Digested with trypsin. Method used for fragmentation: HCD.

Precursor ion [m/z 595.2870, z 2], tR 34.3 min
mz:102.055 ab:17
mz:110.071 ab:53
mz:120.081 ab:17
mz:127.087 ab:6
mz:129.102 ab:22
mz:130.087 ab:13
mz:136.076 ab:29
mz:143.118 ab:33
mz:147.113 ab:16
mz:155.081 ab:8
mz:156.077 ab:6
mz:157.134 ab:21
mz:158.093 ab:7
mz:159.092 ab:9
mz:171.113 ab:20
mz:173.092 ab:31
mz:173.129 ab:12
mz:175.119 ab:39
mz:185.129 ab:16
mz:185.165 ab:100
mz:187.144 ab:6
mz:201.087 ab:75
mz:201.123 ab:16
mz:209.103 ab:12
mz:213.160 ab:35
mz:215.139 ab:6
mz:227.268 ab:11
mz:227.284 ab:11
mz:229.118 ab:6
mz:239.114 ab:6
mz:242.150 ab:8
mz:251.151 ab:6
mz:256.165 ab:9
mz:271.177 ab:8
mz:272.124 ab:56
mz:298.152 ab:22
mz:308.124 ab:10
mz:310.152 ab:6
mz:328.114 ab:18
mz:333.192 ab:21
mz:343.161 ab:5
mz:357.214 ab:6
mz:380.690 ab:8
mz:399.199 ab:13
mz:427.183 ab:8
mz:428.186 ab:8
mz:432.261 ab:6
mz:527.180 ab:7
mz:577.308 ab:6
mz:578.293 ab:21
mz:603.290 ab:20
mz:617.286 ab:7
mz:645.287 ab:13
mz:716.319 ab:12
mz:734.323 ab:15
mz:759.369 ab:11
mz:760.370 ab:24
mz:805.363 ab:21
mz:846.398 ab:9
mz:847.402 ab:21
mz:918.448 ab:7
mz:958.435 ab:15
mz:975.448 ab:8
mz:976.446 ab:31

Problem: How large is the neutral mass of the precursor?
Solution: M = (m/z − 1.00728) × 2 = 1188.559 Da.

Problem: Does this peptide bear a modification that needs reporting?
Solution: No, nothing to report.

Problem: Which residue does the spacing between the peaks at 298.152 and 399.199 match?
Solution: Subtraction gives 101.047, which matches the residue mass of threonine (T) (101.048).

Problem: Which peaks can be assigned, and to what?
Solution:
* 102.055 = Imm-E
* 110.071 = Imm-H
* 120.081 = Imm-F
* 173.092 = a2
* 201.087 = b2
* 256.165 = int ALA
* 272.124 = b3
* 298.152 = y3
* 310.152 = int THA
* 399.199 = y4
* 603.290 = y6
* 716.319 = y7-H2O
* 734.323 = y7
* 805.363 = y8
* 918.448 = y9

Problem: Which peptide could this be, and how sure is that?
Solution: AEALAMGFTHAA (prob. 0.99)

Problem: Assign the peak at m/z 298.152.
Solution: Peak m/z 298.152 -> y3: the last 3 residues (HAA), charge 1+.

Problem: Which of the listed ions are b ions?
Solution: b2 and b3.

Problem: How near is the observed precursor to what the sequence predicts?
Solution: The theoretical m/z is 595.2871, which gives an error of -0.2 ppm.